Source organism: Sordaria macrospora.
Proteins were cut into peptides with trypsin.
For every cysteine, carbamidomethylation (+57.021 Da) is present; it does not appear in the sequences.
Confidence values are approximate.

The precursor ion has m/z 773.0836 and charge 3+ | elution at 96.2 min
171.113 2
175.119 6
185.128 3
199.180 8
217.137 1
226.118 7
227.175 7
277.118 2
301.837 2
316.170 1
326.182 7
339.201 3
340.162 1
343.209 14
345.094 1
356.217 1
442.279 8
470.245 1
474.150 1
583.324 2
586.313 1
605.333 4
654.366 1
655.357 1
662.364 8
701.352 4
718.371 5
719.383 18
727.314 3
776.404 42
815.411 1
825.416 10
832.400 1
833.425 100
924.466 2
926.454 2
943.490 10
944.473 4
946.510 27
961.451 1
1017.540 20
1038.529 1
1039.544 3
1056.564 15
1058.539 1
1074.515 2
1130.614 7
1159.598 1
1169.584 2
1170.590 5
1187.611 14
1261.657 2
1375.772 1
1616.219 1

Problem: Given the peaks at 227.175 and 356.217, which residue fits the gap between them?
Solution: The two peaks differ by 129.042; this matches glutamate (E), residue mass 129.043.

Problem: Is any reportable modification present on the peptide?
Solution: No, none to report.

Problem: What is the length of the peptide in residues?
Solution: The peptide has 22 residues.

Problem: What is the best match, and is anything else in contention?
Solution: ILETFNPQLMIAIGGGGYVPAR
Estimated confidence: very high, 99%

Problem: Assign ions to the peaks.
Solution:
175.119	y1+
343.209	y3+
442.279	y4+
605.333	y5+
662.364	y6+
719.383	y7+
776.404	y8+
833.425	y9+
946.510	y10+
1017.540	y11+
1130.614	y12+
1261.657	y13+
227.175	b2+
356.217	b3+
718.371	b6+
943.490	b8+
1056.564	b9+
1187.611	b10+
326.182	y3-NH3+
586.313	b5-H2O+
701.352	b6-NH3+
926.454	b8-NH3+
1039.544	b9-NH3+
1169.584	b10-H2O+
1170.590	b10-NH3+
199.180	a2+
171.113	int. IG
185.128	int. IA
226.118	int. PQ
316.170	int. MIA
339.201	int. PQL
340.162	int. NPQ
470.245	int. PQLM
583.324	int. PQLMI
654.366	int. PQLMIA

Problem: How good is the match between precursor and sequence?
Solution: -0.5 ppm, based on a calculated m/z of 773.0840.

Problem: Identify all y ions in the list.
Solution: y1, y3, y4, y5, y6, y7, y8, y9, y10, y11, y12 and y13.

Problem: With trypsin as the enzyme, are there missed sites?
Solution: Count: 0.

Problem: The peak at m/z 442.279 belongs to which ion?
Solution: The ion y4+ gives the peak at m/z 442.279; it corresponds to the last 4 residues (VPAR), charge 1+.